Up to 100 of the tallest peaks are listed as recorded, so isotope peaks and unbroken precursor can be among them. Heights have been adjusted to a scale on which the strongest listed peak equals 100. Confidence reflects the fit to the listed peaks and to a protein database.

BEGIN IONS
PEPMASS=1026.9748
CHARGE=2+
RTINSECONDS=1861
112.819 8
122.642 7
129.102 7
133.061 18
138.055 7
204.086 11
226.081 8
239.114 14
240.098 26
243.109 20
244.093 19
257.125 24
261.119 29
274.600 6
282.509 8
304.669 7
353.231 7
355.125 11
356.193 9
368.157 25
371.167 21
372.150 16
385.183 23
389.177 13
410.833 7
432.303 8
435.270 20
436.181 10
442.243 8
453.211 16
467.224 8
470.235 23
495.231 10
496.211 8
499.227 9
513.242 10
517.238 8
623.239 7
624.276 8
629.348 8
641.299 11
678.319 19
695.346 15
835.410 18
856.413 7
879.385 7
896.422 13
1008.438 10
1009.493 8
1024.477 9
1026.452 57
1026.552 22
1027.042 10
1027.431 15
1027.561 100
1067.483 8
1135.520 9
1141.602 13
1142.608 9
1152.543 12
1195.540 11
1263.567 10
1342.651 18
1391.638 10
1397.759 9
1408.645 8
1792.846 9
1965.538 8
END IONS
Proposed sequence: LAGNNPQGGSQQQQQQQQN [99%]
Modifications: none | Formula: C80H129N31O33 | Theoretical neutral mass: 2051.9369 Da | Matched intensity: 38% | Bond coverage: 11 of 18 | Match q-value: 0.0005
Assigned peaks:
261.119: y2
470.235: b5
385.183: int(QQQ)
371.167: y3-H2O
243.109: y2-H2O
678.319: b7-NH3
244.093: y2-NH3
133.061: y1
453.211: b5-NH3
372.150: y3-NH3
695.346: b7
896.422: b10
389.177: y3
1152.543: b12
1391.638: b14-NH3
513.242: int(QQQQ)
1263.567: b13-NH3
1135.520: b12-NH3
356.193: b4
1024.477: b11
1792.846: b17
499.227: y4-H2O
1408.645: b14
442.243: a5
517.238: y4
879.385: b10-NH3

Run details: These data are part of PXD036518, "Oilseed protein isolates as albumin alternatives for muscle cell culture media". Peptides were produced with trypsin as the protease. Instrument: Orbitrap Exploris 480; fragmentation: HCD.